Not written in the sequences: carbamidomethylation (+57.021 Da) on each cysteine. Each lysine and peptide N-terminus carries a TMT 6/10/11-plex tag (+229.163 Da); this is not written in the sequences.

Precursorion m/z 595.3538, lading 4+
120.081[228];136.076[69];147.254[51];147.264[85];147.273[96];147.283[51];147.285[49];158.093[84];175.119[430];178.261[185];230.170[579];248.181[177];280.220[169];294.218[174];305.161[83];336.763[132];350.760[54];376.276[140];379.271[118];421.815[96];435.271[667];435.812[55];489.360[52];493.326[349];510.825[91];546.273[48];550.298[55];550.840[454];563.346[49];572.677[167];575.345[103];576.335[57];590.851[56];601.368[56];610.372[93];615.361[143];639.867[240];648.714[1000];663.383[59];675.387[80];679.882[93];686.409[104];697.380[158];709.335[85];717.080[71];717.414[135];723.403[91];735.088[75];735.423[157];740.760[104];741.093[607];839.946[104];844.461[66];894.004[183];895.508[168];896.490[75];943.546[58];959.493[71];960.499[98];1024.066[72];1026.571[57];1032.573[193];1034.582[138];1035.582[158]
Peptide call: KIGLDDEEKLDLFR
Confidence: high
Calculated mass: 2377.3825 Da | Mass error: +1.5 ppm | Explained intensity: 58% | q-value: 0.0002 | Order taken from the database: none
Peaks accounted for: b11^3+ = 648.71 | y3 = 435.27 | whole tag = 230.17 | b6^2+ = 550.84 | y1 = 175.12 | b5^2+ = 493.33 | y8^2+ = 639.87 | Imm-F = 120.08 | b1^2+ = 294.22 | b9^3+ = 572.68 | y9^2+ = 697.38 | b7^2+ = 615.36 | b3^2+ = 379.27 | y12^2+ = 839.95 | b12^3+ = 686.41 | y7^2+ = 575.35 | b10^3+ = 610.37 | b8^2+ = 679.88 | y6^2+ = 510.83 | y1-NH3 = 158.09 | y2-NH3 = 305.16 | y13^2+ = 896.49 | y5 = 663.38 | parent-H2O^4+ = 590.85 | b4^2+ = 435.81 | y4 = 550.30 | b2^2+ = 350.76

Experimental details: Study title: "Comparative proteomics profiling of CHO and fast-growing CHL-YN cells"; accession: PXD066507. Sample organism: Cricetulus griseus. Sample conditions: tmt channels: CHO-K1-IgG cells, CHL-YN-IgG cells, lung tissue (triplicates); fraction: 12. Cleavage enzyme: trypsin. The mass spectrometer used was Orbitrap Fusion Lumos, with HCD as the fragmentation method.